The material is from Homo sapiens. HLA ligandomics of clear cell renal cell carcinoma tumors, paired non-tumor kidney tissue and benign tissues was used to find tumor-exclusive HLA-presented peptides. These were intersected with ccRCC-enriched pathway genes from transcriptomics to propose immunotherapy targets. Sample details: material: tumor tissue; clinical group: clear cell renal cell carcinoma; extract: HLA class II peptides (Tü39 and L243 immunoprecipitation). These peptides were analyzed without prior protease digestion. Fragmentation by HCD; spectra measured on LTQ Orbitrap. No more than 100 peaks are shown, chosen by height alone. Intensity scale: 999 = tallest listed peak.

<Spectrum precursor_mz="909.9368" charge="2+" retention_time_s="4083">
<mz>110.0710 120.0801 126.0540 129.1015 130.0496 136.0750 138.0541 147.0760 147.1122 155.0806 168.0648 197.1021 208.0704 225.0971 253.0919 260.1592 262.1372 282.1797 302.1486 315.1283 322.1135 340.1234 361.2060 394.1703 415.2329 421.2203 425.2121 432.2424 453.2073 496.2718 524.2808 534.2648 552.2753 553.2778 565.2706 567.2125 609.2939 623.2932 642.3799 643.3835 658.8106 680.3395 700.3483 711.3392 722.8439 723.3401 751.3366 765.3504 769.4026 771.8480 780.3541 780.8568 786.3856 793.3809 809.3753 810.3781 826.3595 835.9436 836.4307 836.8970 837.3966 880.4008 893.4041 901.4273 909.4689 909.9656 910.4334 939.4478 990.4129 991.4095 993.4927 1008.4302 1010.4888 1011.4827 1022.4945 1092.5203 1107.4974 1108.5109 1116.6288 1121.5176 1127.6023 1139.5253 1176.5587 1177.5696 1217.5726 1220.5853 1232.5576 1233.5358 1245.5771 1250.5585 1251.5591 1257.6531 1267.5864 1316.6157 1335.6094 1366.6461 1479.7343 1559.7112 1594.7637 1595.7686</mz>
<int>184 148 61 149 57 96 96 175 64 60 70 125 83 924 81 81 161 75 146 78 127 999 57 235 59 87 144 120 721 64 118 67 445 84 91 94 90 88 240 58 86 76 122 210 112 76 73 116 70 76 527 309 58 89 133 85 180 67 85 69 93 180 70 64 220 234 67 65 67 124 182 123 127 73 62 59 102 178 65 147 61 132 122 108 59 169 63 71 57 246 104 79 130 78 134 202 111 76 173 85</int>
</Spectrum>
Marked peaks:
y1 +Q	147.0760
y2 +L	260.1592
y6	711.3392
y7 +D	826.3595
y8 +I	939.4478
y9 +A	1010.4888
y10 +E	1139.5253
y11 +Q	1267.5864
y12 +V	1366.6461
y13 +L	1479.7343
y14 +D	1594.7637
b2 +SH	225.0971
b3 +D	340.1234
b4 +L	453.2073
b5 +V	552.2753
b6 +Q	680.3395
b7 +E	809.3753
b9 +AI	993.4927
b10 +D	1108.5109
b11 +H	1245.5771
b11^2	623.2932
b12 +A	1316.6157
b12^2	658.8106
b13^2 +Q	722.8439
b14 +D	1559.7112
b14^2	780.3541
b15^2 +L	836.8970
y1-NH3	130.0496
y10-H2O	1121.5176
y11-NH3	1250.5585
b3-H2O	322.1135
b5-H2O	534.2648
b14-NH3^2	771.8480
a2	197.1021
a4	425.2121
a5	524.2808
HD internal	253.0919
AQD internal	315.1283
imm(H)	110.0710
b5 M+1	553.2778
b13^2 M+1	723.3401
b14^2 M+1	780.8568
b7 M+1	810.3781
b15^2 M+1	837.3966
y11-NH3 M+1	1251.5591
y14 M+1	1595.7686
Rank 1: SHDLVQEAIDHAQDLQ, 99%
Modified residues: none; Calculated mass: 1817.8544 Da; Error: +2.6 ppm; Matched intensity: 61%; Bond coverage: 14 of 15; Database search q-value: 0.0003; From protein: Laminin subunit alpha-4 (LAMA4, Q16363); Species: Homo sapiens; Neutral mass: 1817.859 Da
Another precursor seems to contribute: FPGFLENQKDPLAVDK (2+, m/z 909.47): y1 147.1122, y2 262.1372, b3 302.1486, y3 361.2060, y4 432.2424, y6 642.3799, y10 1127.6023, b10 1176.5587